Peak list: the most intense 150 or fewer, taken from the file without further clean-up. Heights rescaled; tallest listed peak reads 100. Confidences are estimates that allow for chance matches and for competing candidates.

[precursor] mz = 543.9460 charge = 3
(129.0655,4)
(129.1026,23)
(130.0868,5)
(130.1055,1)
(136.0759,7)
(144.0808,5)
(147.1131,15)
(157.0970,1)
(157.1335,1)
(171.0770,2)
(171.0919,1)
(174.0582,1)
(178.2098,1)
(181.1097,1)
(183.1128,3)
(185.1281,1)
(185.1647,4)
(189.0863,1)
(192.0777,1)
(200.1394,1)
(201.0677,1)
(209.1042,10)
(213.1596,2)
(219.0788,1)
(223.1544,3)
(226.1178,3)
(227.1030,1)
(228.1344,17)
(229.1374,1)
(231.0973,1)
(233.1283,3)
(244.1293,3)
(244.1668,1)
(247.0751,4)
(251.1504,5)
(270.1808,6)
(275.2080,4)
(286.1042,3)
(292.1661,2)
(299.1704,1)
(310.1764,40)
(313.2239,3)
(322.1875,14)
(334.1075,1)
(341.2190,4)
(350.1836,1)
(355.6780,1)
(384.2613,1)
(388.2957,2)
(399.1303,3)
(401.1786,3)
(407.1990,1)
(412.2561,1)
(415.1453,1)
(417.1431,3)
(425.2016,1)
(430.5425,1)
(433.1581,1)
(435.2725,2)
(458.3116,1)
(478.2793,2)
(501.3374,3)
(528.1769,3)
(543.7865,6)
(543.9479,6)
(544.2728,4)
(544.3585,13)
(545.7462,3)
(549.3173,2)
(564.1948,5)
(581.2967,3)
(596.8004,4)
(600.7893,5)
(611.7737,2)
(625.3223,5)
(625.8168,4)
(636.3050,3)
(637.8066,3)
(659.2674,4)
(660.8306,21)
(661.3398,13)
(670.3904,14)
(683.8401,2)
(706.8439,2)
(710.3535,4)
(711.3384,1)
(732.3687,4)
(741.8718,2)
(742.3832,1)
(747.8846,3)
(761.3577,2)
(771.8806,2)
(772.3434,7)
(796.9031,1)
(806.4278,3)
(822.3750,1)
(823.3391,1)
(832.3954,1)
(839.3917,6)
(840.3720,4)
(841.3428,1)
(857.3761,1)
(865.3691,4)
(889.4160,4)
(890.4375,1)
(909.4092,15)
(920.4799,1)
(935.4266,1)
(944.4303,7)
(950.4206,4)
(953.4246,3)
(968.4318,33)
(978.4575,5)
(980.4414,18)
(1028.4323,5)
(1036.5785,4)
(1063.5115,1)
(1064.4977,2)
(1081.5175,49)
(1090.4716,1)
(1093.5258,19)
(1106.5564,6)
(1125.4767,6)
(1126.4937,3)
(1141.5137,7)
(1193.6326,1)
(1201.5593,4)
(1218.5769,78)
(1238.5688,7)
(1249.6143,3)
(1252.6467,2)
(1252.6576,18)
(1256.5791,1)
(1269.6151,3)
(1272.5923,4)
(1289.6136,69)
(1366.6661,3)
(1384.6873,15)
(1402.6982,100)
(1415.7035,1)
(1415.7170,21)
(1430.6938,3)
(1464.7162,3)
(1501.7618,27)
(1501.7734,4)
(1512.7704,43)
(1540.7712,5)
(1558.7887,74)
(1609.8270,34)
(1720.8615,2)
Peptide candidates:
- AGVLAHLEEERDYK: confident
Mods: none
Precursor mass error: +0.2 ppm
Precursor neutral mass: 1628.816 Da
Assigned peaks: 147.11 y1; 310.18 y2; 425.20 y3; 710.35 y5; 355.68 y5(2+); 839.39 y6; 968.43 y7; 1081.52 y8; 1218.58 y9; 1289.61 y10; 1402.70 y11; 1501.76 y12; 1558.79 y13; 129.07 b2; 228.13 b3; 341.22 b4; 412.26 b5; 549.32 b6; 920.48 b9; 660.83 b12(2+); 129.10 y1-H2O; 130.09 y1-NH3; 292.17 y2-H2O; 950.42 y7-H2O; 1063.51 y8-H2O; 1064.50 y8-NH3; 1201.56 y9-NH3; 600.79 y9-H2O(2+); 1272.59 y10-NH3; 636.31 y10-H2O(2+); 1384.69 y11-H2O; 742.38 y12-H2O(2+); 1540.77 y13-H2O; 200.14 a3; 313.22 a4; 384.26 a5; 543.95 p(3+); 157.10 internal GV; 157.13 internal LA-CO; 181.11 internal AH-CO; 185.13 internal LA; 185.16 internal VL-CO; 209.10 internal AH; 213.16 internal VL; 223.15 internal HL-CO; 251.15 internal HL; 270.18 internal GVL; 322.19 internal LAH; 401.18 internal ERD; 435.27 internal LAHL; 136.08 imm(Y); 130.11 y1-H2O+i; 229.14 b3+i

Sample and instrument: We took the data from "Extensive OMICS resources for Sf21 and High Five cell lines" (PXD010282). Species listed for the study: Spodoptera frugiperda and Trichoplusia ni. The sample: strain: High Five; material: cells; extract: tryptic peptides, high pH reversed-phase prefractionated; method: MaxQuant Andromeda peak list, HCD FTMS. Proteins were digested with trypsin. Charge deconvolution was applied to those fragments whose charge was readable.